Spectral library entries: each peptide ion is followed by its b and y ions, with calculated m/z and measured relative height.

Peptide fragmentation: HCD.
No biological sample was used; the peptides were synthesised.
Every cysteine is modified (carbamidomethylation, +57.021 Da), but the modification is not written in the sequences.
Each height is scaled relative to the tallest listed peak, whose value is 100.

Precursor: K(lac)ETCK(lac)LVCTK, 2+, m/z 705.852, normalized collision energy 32
147.1128; 39 y1
248.1605; 55 y2
330.1660; 100 b2
408.1911; 6 y3
431.2137; 52 b3
582.2754; 1 b8^2+
591.2443; 1 b4
791.3604; 1 b5
904.4445; 2 b6
1081.5381; 1 y8
1264.5912; 1 b9

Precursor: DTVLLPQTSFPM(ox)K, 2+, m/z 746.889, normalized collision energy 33
147.1128; 6 y1
217.0819; 23 b2
294.1482; 4 y2
316.1503; 100 b3
391.2010; 66 y3
429.2344; 50 b4
476.2339; 14 y8^2+
532.7759; 2 y9^2+
538.2694; 10 y4
542.3184; 3 b5
625.3014; 7 y5
726.3491; 10 y6
854.4077; 5 y7
951.4604; 94 y8
1064.5444; 16 y9
1177.6285; 9 y10

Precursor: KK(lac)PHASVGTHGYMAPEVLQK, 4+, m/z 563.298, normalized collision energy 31
147.1128; 3 y1
244.1656; 1 y4^2+
275.1714; 1 y2
282.1686; 1 b4^2+
317.6872; 1 b5^2+
329.2183; 1 b2
357.2133; 1 y6^2+
361.2032; 1 b6^2+
372.5367; 1 b10^3+
388.2554; 1 y3
391.5439; 2 b11^3+
392.7318; 1 y7^2+
410.7374; 1 b7^2+
439.2481; 1 b8^2+
445.8983; 3 b12^3+
487.3239; 1 y4
489.5785; 1 b13^3+
489.7720; 1 b9^2+
513.2575; 2 b14^3+
558.3015; 1 b10^2+
563.3300; 100 b4
586.8122; 1 b11^2+
616.3665; 1 y5
634.3671; 1 b5
668.3439; 1 b12^2+
713.4192; 2 y6
715.8585; 1 y13^2+
721.3992; 1 b6
765.3927; 1 y14^2+
769.3826; 2 b14^2+
784.4564; 1 y7
808.9087; 1 y15^2+
844.4272; 1 y16^2+
877.4890; 2 b8
882.4303; 1 b16^2+
931.9645; 1 b17^2+
1061.5411; 1 y19^2+
1135.5817; 1 y10
1529.7781; 1 y14

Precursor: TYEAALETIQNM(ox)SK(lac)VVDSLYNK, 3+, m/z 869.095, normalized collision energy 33
147.1128; 100 y1
261.1557; 52 y2
265.1183; 81 b2
394.1609; 40 b3
424.2191; 54 y3
465.1980; 20 b4
536.2351; 17 b5
537.3031; 21 y4
624.3351; 46 y5
649.3192; 17 b6
739.3621; 69 y6
838.4305; 70 y7
937.4989; 62 y8
1137.6150; 21 y9
1224.6471; 57 y10
1371.6825; 19 y11
1485.7253; 29 y12

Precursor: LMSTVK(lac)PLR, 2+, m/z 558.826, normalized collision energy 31
175.1190; 17 y1
245.1318; 31 b2
288.2030; 1 y2
293.1896; 1 y4^2+
332.1638; 1 b3
342.7238; 3 y5^2+
366.7017; 1 b6^2+
385.2558; 28 y3
393.2476; 3 y6^2+
532.2800; 1 b5
585.3719; 32 y4
684.4403; 18 y5
785.4880; 16 y6
872.5200; 100 y7
1003.5605; 8 y8

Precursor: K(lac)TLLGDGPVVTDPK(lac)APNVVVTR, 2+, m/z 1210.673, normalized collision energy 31
175.1190; 16 y1
276.1666; 22 y2
302.1711; 31 b2
375.2350; 24 y3
415.2551; 72 b3
474.3035; 23 y4
528.3392; 20 b4
573.3719; 3 y5
585.3607; 5 b5
634.3539; 1 y11^2+
683.3666; 4 b13^2+
684.8777; 1 y12^2+
687.4148; 4 y6
700.3876; 22 b6
757.4091; 10 b7
783.4247; 1 b14^2+
784.4676; 87 y7
832.4725; 3 y15^2+
855.5047; 26 y8
860.9832; 2 y16^2+
867.4696; 1 b16^2+
947.0074; 1 y18^2+
953.5302; 9 b9
1003.5495; 2 y19^2+
1023.5595; 1 b19^2+
1052.5986; 11 b10
1055.6207; 2 y9
1060.0916; 1 y20^2+
1152.6736; 100 y10
1267.7004; 20 y11
1365.7261; 1 b13
1368.7482; 38 y12
1467.8165; 17 y13
1565.8422; 1 b14
1566.8850; 1 y14
1636.8793; 2 b15
1663.9377; 8 y15
1720.9592; 11 y16
1733.9320; 1 b16
1835.9862; 2 y17
1893.0076; 6 y18

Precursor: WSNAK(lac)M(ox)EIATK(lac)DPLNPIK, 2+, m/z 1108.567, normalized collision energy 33
147.1128; 12 y1
260.1969; 6 y2
274.1186; 7 b2
357.2496; 58 y3
388.1616; 13 b3
459.1987; 15 b4
471.2926; 24 y4
584.3766; 3 y5
659.3148; 8 b5
681.4294; 100 y6
796.4564; 17 y7
806.3502; 3 b6
935.3928; 3 b7
996.5724; 9 y8
1048.4768; 1 b8
1097.6201; 19 y9
1119.5139; 2 b9
1168.6572; 38 y10
1281.7413; 13 y11
1410.7838; 16 y12
1557.8192; 7 y13
1828.9725; 2 y15